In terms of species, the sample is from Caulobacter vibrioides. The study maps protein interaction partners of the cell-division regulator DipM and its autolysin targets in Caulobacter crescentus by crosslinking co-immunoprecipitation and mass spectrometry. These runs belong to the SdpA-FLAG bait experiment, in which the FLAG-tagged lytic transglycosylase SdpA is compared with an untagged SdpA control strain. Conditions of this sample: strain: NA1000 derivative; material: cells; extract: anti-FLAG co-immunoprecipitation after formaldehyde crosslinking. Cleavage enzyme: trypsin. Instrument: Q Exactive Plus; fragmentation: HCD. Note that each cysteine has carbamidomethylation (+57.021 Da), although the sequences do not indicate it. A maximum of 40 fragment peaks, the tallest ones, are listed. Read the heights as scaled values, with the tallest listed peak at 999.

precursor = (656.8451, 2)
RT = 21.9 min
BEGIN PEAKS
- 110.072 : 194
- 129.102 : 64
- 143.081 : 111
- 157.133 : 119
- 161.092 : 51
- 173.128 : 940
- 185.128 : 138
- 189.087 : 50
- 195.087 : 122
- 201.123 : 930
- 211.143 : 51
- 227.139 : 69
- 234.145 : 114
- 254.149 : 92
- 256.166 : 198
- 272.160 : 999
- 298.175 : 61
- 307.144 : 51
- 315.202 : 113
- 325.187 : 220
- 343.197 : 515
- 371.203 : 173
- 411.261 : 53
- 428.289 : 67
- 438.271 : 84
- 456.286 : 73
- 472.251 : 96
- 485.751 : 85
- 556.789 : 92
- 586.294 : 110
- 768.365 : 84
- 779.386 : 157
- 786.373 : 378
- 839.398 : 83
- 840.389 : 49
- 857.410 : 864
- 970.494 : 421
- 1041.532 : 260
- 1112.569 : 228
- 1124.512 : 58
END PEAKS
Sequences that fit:
  SLAALAEANTHSK (prob. 0.99)
Mods: none
Monoisotopic mass: 1311.6783 Da
Mass error: -2.0 ppm
Intensity explained: 92%
Backbone bonds with an ion: 9 of 12
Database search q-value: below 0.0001
Protein match: PHB granule-associated protein, phasin2 (CCNA_02242, A0A0H3CBK2)
Species: Caulobacter vibrioides
Neutral mass: 1311.676 Da
Fragment ions: 234.145 [y2], 371.203 [y3], 472.251 [y4], 586.294 [y5], 786.373 [y7], 857.410 [y8], 970.494 [y9], 485.751 [y9²⁺], 1041.532 [y10], 1112.569 [y11], 556.789 [y11²⁺], 201.123 [b2], 272.160 [b3], 343.197 [b4], 456.286 [b5], 129.102 [y1-H2O], 768.365 [y7-H2O], 839.398 [y8-H2O], 840.389 [y8-NH3], 254.149 [b3-H2O], 325.187 [b4-H2O], 438.271 [b5-H2O], 173.128 [a2], 315.202 [a4], 428.289 [a5], 143.081 [internal AA], 157.133 [internal LA-CO], 185.128 [internal LA], 256.166 [internal LAA], 110.072 [imm H]